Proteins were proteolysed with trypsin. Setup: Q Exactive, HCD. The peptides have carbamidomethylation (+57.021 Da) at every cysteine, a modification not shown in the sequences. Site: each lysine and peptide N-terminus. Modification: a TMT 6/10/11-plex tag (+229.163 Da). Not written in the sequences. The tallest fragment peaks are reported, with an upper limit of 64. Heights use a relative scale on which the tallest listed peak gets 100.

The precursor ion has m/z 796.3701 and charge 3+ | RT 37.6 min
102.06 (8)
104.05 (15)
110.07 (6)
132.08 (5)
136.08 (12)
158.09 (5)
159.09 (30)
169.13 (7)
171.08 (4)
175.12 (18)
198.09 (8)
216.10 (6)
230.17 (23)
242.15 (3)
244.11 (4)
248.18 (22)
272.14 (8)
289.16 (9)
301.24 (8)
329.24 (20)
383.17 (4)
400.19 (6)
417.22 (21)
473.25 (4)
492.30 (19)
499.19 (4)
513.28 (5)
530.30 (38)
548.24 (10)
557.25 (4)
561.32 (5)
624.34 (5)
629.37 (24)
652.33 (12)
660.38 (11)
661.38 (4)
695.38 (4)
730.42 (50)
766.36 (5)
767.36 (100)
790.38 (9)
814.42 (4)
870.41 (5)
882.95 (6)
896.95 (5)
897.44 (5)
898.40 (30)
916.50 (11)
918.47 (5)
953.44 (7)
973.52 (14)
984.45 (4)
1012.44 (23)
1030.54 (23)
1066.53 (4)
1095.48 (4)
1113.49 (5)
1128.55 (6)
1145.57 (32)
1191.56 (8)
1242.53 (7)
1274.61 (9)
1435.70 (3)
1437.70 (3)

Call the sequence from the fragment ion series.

Precursor m/z 796.3701 at 3+ works out to 2386.088 Da neutral mass.

The y series is read from the C-terminus and starts from water plus a proton (19.018):
y1 175.12: +156.10 = R
y2 289.16: +114.04 = N
y3 417.22: +128.06 = Q
y4 530.30: +113.08 = L/I
y5 629.37: +99.07 = V
y6 730.42: +101.05 = T
y7 916.50: +186.08 = W
y8 973.52: +57.02 = G
y9 1030.54: +57.02 = G
y10 1145.57: +115.03 = possibly D
y11 1274.61: +129.04 = E
Gap between the last y ion and the whole peptide (MH+): 1112.49 = residues not identified by this step

b series | from N-terminus | start H+ (1.007):
b1 329.24: +328.23 = V with the terminal +229.16
b2 492.30: +163.06 = Y
b3 652.33: +160.03 = C(+57.02)
b4 767.36: +115.03 = D
b5 898.40: +131.04 = M
b6 1012.44: +114.04 = N
b7 1113.49: +101.05 = T
b8 1242.53: +129.04 = E

So far the sequence reads VYCDMNTE{115.03}GGWTVLQNR, with masses in place of the unread parts. Read L as L or I.

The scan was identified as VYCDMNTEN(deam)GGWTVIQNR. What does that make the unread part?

N(deam) accounts for the 115.03 gap (calc. 115.027).
The whole peptide comes to 2386.088 Da, against 2386.088 measured.

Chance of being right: 99%
Ions assigned: 767.36: b4, 730.42: y6, 530.30: y4, 1145.57: y10, 898.40: b5, 159.09: immonium W, 629.37: y5, 1030.54: y9, 1012.44: b6, 230.17: whole tag, 417.22: y3, 329.24: b1, 492.30: b2, 175.12: y1, 104.05: immonium M, 973.52: y8, 136.08: immonium Y, 652.33: b3, 916.50: y7, 289.16: y2, 1274.61: y11, 198.09: int. NT-H2O, 301.24: a1, 272.14: y2-NH3, 102.06: immonium E, 1242.53: b8, 400.19: y3-NH3, 216.10: int. NT, 1128.55: y10-NH3, 870.41: a5, 1113.49: b7, 513.28: y4-NH3, 158.09: y1-NH3, 624.34: a3, 984.45: a6, 1095.48: b7-H2O, 244.11: int. GW, 242.15: int. IQ